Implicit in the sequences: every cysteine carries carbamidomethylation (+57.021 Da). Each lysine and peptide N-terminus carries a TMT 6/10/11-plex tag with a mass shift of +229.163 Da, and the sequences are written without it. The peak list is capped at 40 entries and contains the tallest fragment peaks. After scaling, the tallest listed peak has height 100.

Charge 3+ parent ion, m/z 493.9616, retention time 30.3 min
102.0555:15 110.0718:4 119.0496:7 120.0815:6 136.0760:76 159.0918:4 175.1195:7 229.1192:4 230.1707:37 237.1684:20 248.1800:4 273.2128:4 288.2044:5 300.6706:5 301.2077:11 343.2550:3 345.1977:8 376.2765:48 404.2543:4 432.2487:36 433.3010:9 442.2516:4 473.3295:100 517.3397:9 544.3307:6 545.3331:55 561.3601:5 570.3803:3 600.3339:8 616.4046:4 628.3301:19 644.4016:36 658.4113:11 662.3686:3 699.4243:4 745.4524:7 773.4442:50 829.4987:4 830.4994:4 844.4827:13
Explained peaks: 102.0555 (imm. E), 136.0760 (imm. Y), 229.1192 (int(VE)), 230.1707 (intact tag), 237.1684 (y_2^2+), 273.2128 (a_1), 301.2077 (b_1), 376.2765 (y_1), 404.2543 (a_2), 432.2487 (b_2), 473.3295 (y_2), 517.3397 (a_3), 545.3331 (b_3), 616.4046 (a_4), 644.4016 (b_4), 745.4524 (a_5), 773.4442 (b_5), 844.4827 (b_6)
Best match: AMIVEAYPK
Est. probability: 99%
Other possibilities: none close
Chemical formula: C63[13C]8H116N12[15N]2O17S
Monoisotopic mass: 1478.8573 Da
Explained intensity: 80%
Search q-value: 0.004
Source protein: Trifunctional enzyme subunit beta, mitochondrial (HADHB, P55084)
Cleavage: one end was not made by the enzyme
Residues whose order the peaks leave open: none

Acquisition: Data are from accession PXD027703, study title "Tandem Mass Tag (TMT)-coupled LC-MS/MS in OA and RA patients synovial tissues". The analysed material came from Homo sapiens. Experimental condition: run type: fraction series; material: synovial tissue; mixed groups: rheumatoid arthritis pools and osteoarthritis pools; extract: high pH reversed-phase peptide fraction. Proteolysis: trypsin. Instrument: Q Exactive; fragmentation: HCD.